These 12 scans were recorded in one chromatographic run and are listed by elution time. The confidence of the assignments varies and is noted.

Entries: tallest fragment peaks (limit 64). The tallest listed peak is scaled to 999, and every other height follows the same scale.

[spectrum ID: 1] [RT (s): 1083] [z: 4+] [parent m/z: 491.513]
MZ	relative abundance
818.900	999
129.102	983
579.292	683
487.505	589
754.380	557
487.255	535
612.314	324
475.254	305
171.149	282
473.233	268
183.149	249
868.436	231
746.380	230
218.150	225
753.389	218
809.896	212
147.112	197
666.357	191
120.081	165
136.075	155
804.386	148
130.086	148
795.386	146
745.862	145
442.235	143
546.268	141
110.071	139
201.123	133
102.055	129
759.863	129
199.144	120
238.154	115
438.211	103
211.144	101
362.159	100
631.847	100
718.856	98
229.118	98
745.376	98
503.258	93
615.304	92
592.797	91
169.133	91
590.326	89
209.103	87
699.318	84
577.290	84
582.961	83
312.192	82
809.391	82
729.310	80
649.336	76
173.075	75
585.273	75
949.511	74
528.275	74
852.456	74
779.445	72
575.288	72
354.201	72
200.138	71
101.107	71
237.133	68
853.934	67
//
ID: KVVEAGRDAEELYREAK
ID confidence: almost certain
Chemical formula: C84H139N25O29
Taxon: Akkermansia muciniphila
Peak annotations: a1 101.107 | Imm-E 102.055 | y1-H2O 129.102 | y1-NH3 130.086 | Imm-Y 136.075 | y1 147.112 | int VV-CO 171.149 | int VV 199.144 | y2-H2O 200.138 | y2-NH3 201.123 | b2-NH3 211.144 | y2 218.150 | int VE 229.118 | precursor-NH3++++ 487.255 | precursor-NH3++++ 13C 487.505 | y13+++ 503.258 | b10++ 528.275 | y14+++ 546.268 | y15+++ 579.292 | b11++ 592.797 | y16+++ 612.314 | b12++ 649.336 | y5 666.357 | y12++ 718.856 | y13-H2O++ 745.376 | y13-NH3++ 745.862 | y13++ 754.380 | y6 779.445 | y14-H2O++ 809.896 | y14++ 818.900 | y15++ 868.436
Another precursor seems to contribute: AHGATFNNPCPVYDAKTR (4+), giving b2 209.103 | b5 438.211 | y5 590.326 | b7 699.318 | y6 753.389 | y7 852.456 | y8 949.511

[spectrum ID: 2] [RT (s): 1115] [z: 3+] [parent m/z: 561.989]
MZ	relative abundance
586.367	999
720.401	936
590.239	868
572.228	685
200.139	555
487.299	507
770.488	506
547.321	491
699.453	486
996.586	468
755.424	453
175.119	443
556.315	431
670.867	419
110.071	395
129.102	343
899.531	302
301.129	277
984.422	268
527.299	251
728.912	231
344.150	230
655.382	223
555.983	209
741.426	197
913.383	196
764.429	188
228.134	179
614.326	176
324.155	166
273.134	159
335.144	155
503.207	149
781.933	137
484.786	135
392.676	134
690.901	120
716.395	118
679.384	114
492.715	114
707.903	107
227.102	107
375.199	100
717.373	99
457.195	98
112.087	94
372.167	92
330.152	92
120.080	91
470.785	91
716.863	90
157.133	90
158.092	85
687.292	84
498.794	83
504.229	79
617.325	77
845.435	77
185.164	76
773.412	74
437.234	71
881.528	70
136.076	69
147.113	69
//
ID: NIVLSRREVIEAER
ID confidence: almost certain
Chemical formula: C71H126N24O23
Taxon: Akkermansia muciniphila
Peak annotations: Imm-R-NH3 112.087 | y1-NH3 158.092 | y1 175.119 | a2 200.139 | b2 228.134 | y3 375.199 | b8++ 484.786 | precursor-H2O+++ 555.983 | precursor-NH3+++ 556.315 | y10-NH3++ 614.326 | y5 617.325 | b11++ 655.382 | y11-NH3++ 670.867 | y11++ 679.384 | b12++ 690.901 | y6 716.395 | y12-NH3++ 720.401 | y12++ 728.912 | b13++ 755.424 | y7 845.435
Another precursor seems to contribute: HYAMSPPEAIVSRPK (3+), giving y1 147.113 | b2 301.129 | b3 372.167 | y4 487.299 | b4 503.207 | y5 586.367 | b5 590.239 | b6 687.292 | y6 699.453 | y7 770.488 | y8 899.531 | b8 913.383 | b9 984.422 | y9 996.586

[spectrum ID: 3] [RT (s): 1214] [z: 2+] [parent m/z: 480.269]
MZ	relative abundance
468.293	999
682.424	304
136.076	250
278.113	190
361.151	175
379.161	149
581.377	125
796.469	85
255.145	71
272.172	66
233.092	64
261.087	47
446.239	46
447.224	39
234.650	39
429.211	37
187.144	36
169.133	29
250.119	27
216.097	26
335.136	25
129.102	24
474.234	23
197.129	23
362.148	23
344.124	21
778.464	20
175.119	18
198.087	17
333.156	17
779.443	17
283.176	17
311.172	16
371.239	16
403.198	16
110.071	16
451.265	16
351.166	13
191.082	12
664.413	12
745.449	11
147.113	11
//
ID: YNTIPVPR
ID confidence: almost certain
Chemical formula: C44H70N12O12
Taxon: Akkermansia muciniphila
Peak annotations: Imm-Y 136.076 | int PV-CO 169.133 | y1 175.119 | int PV 197.129 | int NT-H2O 198.087 | int NT 216.097 | y4++ 234.650 | a2 250.119 | y2-NH3 255.145 | b2-NH3 261.087 | y2 272.172 | b2 278.113 | a3 351.166 | b3-H2O 361.151 | y3 371.239 | b3 379.161 | y4-NH3 451.265 | y4 468.293 | b4-H2O 474.234 | y5 581.377 | y6-H2O 664.413 | y6 682.424 | y7-H2O 778.464 | y7-NH3 779.443 | y7 796.469

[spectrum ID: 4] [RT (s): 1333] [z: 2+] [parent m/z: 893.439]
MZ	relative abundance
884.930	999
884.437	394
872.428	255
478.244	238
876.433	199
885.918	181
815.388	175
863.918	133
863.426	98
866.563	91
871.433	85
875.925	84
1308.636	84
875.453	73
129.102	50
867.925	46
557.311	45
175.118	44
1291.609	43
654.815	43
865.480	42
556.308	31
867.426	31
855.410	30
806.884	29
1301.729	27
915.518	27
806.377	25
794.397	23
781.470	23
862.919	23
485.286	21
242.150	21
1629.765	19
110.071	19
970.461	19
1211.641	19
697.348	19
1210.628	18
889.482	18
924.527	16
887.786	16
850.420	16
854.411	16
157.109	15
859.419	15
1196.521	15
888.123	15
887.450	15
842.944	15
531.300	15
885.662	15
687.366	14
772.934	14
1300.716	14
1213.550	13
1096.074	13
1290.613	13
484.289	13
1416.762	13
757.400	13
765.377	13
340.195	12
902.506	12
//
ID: RPYRNETYLDLCSR
ID confidence: highly likely
Chemical formula: C76H120N24O24S
Taxon: Akkermansia muciniphila
Peak annotations: y1-H2O 157.109 | y1 175.118 | y4 478.244 | b10++ 654.815 | b5 687.366 | b13++ 806.377 | y13-NH3++ 806.884 | y13++ 815.388 | precursor-H2O++ 884.437 | precursor-NH3++ 884.930 | y8 970.461 | y10-NH3 1196.521 | y10 1213.550 | b10-H2O 1290.613 | b10-NH3 1291.609 | b10 1308.636 | y13 1629.765

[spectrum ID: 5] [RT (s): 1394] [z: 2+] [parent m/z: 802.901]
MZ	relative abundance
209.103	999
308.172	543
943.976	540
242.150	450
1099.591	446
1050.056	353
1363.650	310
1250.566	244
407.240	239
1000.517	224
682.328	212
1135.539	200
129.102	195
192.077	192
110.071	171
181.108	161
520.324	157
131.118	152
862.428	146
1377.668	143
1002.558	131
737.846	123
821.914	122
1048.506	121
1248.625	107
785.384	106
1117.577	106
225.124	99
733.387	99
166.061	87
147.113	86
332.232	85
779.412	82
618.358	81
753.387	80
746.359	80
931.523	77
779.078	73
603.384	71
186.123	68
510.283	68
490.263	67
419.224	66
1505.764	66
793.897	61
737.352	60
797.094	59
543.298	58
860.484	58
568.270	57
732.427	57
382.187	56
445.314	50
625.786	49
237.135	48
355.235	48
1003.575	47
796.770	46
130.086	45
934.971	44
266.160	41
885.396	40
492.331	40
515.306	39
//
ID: LQLDSWEDKASGQK
ID confidence: almost certain
Chemical formula: C69H109N19O25
Taxon: Akkermansia muciniphila
Peak annotations: y1-H2O 129.102 | y1-NH3 130.086 | y1 147.113 | b2-NH3 225.124 | b2 242.150 | b3 355.235 | y4 419.224 | y5 490.263 | y10++ 568.270 | y6 618.358 | y11++ 625.786 | y12++ 682.328 | y7 733.387 | y13-H2O++ 737.352 | y13-NH3++ 737.846 | y13++ 746.359 | precursor-H2O++ 793.897 | y8 862.428 | y9 1048.506 | y10 1135.539 | y11 1250.566 | y12 1363.650
Another precursor seems to contribute: AHVVLPFHKEMDAAQESALGKK (3+), giving b2 209.103 | b3 308.172 | y3 332.232 | b4 407.240 | y4 445.314 | b5 520.324 | y6 603.384 | y7 732.427 | y8 860.484 | y9 931.523 | y10 1002.558 | y12 1248.625 | y13 1377.668 | y14 1505.764

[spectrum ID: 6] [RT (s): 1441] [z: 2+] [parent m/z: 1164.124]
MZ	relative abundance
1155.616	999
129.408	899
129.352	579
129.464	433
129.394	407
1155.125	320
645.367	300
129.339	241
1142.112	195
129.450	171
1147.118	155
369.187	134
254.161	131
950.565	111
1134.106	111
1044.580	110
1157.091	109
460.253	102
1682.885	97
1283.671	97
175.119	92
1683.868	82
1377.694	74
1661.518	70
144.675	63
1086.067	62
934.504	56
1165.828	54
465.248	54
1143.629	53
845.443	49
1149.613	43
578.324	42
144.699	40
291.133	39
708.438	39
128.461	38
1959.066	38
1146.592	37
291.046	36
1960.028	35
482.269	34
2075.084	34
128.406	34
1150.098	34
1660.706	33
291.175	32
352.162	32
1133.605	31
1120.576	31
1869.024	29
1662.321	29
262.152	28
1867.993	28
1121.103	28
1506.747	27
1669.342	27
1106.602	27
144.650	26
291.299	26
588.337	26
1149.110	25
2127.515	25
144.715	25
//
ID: PRDIIILECTEAKAEGKPTSR
ID confidence: almost certain
Chemical formula: C99H171N29O33S
Taxon: Akkermansia muciniphila
Peak annotations: y1 175.119 | b2 254.161 | y2 262.152 | b3-NH3 352.162 | b3 369.187 | y4 460.253 | b4-NH3 465.248 | b4 482.269 | b5-NH3 578.324 | y5 588.337 | y6 645.367 | b6 708.438 | y8 845.443 | b17++ 934.504 | b8 950.565 | y10 1044.580 | y20-H2O++ 1106.602 | precursor-H2O++ 1155.125 | precursor-NH3++ 1155.616 | b11 1283.671 | y13 1377.694 | y14 1506.747 | b15 1682.885 | b17 1867.993 | y18 1959.066

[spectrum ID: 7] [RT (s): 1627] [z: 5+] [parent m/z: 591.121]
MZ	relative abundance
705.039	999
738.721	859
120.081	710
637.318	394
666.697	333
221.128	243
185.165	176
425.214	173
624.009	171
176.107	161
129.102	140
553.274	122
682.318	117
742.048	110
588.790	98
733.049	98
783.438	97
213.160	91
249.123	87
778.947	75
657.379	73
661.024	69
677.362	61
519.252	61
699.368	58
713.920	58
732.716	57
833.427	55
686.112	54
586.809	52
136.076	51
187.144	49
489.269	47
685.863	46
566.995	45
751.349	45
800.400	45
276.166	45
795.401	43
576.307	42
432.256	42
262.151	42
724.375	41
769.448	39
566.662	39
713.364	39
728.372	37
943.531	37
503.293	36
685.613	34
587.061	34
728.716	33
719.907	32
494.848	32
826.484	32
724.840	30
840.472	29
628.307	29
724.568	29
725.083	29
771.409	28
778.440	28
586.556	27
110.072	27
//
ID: LVLKWEGPGLSKQEIPASAFSHGKESR
ID confidence: highly likely
Chemical formula: C133H211N37O39
Taxon: Akkermansia muciniphila
Peak annotations: Imm-H 110.072 | Imm-F 120.081 | a2 185.165 | b2 213.160 | y2 262.151 | y12+++ 425.214 | y10++ 553.274 | y5 576.307 | y11++ 588.790 | y12-H2O++ 628.307 | y12++ 637.318 | y6 713.364 | y21+++ 728.372 | b14++ 783.438 | y7 800.400 | b7 826.484 | y23+++ 833.427

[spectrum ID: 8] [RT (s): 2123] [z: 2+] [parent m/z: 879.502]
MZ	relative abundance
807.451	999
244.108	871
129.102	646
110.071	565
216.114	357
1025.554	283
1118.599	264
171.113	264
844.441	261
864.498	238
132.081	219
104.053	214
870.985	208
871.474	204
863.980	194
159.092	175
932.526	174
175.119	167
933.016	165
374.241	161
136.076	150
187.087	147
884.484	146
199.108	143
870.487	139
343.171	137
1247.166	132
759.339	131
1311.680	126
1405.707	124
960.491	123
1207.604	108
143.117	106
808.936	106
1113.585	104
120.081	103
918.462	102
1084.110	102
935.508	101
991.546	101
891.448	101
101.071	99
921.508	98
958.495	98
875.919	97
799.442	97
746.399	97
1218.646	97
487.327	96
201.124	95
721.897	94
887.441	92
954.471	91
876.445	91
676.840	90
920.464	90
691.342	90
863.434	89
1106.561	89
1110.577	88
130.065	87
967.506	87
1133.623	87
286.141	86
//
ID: RADGMLDKASILLGLGK
ID confidence: highly likely
Chemical formula: C76H136N22O23S
Taxon: Akkermansia muciniphila
Peak annotations: Imm-M 104.053 | y1-H2O 129.102 | b3 343.171 | y4 374.241 | y5 487.327 | b7 759.339 | precursor-H2O++ 870.487 | precursor-NH3++ 870.985 | b8 887.441 | b9 958.495

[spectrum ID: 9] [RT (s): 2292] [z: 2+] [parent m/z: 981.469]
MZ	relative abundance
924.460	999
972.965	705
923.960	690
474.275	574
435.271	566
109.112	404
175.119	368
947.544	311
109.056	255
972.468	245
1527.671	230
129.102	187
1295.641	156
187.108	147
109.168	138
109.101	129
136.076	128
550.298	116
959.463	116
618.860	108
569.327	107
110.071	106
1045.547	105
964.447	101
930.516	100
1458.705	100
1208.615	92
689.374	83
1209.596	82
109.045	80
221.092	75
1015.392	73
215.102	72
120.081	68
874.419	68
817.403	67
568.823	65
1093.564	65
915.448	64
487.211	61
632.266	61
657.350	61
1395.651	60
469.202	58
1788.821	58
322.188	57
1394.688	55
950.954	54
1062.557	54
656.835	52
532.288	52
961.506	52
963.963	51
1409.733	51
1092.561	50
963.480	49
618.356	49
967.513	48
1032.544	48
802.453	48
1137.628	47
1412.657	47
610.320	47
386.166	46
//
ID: DVNGTYSYDQIRDLFR
ID confidence: almost certain
Chemical formula: C86H128N24O29
Taxon: Akkermansia muciniphila
Peak annotations: Imm-F 120.081 | Imm-Y 136.076 | y1 175.119 | a2 187.108 | b2 215.102 | y2 322.188 | b4 386.166 | y3 435.271 | b5-H2O 469.202 | b5 487.211 | y4-H2O 532.288 | y4 550.298 | b6-H2O 632.266 | y10++ 656.835 | y5-NH3 689.374 | y6-NH3 802.453 | y13++ 817.403 | y14++ 874.419 | y15-NH3++ 915.448 | y15++ 923.960 | y15++ 13C 924.460 | y7-NH3 930.516 | y7 947.544 | precursor-H2O++ 972.468 | precursor-NH3++ 972.965 | b9 1015.392 | y8-NH3 1045.547 | y8 1062.557 | y9-NH3 1208.615 | y10-NH3 1295.641 | b12 1412.657 | y11-NH3 1458.705 | b13 1527.671

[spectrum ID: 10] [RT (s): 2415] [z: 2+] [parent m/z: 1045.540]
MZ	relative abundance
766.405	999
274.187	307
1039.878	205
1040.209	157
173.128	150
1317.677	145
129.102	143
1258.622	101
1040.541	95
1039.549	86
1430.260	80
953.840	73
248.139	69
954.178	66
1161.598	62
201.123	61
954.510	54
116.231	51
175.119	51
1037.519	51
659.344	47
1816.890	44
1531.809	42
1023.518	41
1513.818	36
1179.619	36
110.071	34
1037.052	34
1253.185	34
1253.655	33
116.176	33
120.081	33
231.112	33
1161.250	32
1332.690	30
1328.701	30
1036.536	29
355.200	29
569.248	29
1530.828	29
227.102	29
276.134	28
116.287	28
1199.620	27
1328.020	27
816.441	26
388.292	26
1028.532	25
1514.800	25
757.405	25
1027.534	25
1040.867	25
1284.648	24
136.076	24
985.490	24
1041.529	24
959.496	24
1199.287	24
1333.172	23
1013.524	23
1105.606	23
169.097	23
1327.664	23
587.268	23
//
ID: TQLTDPRAVYEALGWDVR
ID confidence: about even
Peak annotations: Imm-Y 136.076 | y1 175.119 | y2 274.187 | y13-H2O++ 757.405 | y13++ 766.405 | y7 816.441 | precursor-H2O++ 1036.536 | b12-H2O 1327.664 | y13 1531.809 | b16 1816.890

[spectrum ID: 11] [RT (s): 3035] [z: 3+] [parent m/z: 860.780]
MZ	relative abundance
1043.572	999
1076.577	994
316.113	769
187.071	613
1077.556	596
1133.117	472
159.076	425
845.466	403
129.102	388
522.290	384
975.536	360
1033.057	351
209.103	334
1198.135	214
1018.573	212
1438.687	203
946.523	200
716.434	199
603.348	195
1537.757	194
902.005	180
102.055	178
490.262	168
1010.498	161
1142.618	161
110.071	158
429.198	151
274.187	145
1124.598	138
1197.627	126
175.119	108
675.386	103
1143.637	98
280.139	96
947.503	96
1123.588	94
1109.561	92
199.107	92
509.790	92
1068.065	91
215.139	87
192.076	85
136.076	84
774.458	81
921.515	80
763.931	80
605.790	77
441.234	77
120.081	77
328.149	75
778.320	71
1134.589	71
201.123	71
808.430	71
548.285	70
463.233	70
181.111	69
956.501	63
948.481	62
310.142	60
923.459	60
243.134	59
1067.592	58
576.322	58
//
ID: DAELSDFIYRVEVPTELISEVR
ID confidence: almost certain
Chemical formula: C115H182N28O39
Taxon: Akkermansia muciniphila
Peak annotations: Imm-E 102.055 | Imm-F 120.081 | Imm-Y 136.076 | a2 159.076 | y1 175.119 | b2 187.071 | int PT 199.107 | int LS 201.123 | int EL-CO 215.139 | int EL 243.134 | y2 274.187 | int PTE-H2O 310.142 | b3 316.113 | int PTE 328.149 | b4 429.198 | int PTEL 441.234 | y4 490.262 | y9++ 522.290 | int YRVE 548.285 | y5 603.348 | b10++ 605.790 | y6 716.434 | y13++ 763.931 | b7 778.320 | y7 845.466 | y15++ 902.005 | y8 946.523 | y16++ 975.536 | y17++ 1033.057 | y9 1043.572 | y18-NH3++ 1068.065 | y18++ 1076.577 | y19-NH3++ 1124.598 | y19++ 1133.117 | y20++ 1197.627 | y20++ 13C 1198.135 | b12 1438.687 | b13 1537.757

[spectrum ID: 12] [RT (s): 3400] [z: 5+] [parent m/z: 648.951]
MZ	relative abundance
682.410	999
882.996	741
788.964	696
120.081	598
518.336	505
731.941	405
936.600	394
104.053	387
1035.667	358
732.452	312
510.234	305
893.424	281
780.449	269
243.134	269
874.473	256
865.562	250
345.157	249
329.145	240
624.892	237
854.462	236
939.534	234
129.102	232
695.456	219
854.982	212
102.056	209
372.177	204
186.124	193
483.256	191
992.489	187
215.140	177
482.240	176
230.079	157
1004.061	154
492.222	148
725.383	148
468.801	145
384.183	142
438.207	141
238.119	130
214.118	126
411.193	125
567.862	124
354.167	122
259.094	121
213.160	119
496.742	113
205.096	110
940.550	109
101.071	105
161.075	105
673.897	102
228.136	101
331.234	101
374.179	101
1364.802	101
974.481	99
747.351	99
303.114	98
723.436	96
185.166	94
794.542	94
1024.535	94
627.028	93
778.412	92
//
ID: FGFSAPGTQVLEELGMNVDNVVAAVHKVLAK
ID confidence: almost certain
Chemical formula: C146H234N38O43S
Taxon: Akkermansia muciniphila
Peak annotations: Imm-Q 101.071 | Imm-E 102.056 | Imm-M 104.053 | Imm-F 120.081 | y1-H2O 129.102 | int VL-CO 185.166 | int NV-CO 186.124 | b2 205.096 | int VL 213.160 | int NV 214.118 | int LE-CO 215.140 | int QV 228.136 | int DN 230.079 | int LE 243.134 | int EE 259.094 | int GMN 303.114 | int NVD 329.145 | y3 331.234 | int MNV 345.157 | int LEE-H2O 354.167 | int LEE 372.177 | y9++ 468.801 | a5 482.240 | int PGTQV 483.256 | b5-H2O 492.222 | b5 510.234 | y10++ 518.336 | y12++ 624.892 | y13-NH3++ 673.897 | y13++ 682.410 | y6 695.456 | y14-NH3++ 723.436 | y14++ 731.941 | b8-H2O 747.351 | y15-NH3++ 780.449 | y15++ 788.964 | y8 865.562 | y17-NH3++ 874.473 | y17++ 882.996 | b9 893.424 | y9 936.600 | y18++ 939.534 | b10-H2O 974.481 | b10 992.489 | y19++ 1004.061 | y10 1035.667

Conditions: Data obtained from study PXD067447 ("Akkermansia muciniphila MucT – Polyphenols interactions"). Biological source: Akkermansia muciniphila ATCC BAA-835. Recorded for this sample: strain: MucT (ATCC BAA-835); material: cells; medium: basal medium; treatment: vehicle control; time: 21 h. Enzymatic digestion was performed using trypsin. For these measurements the instrument was Orbitrap Exploris 480 and fragmentation was done by HCD.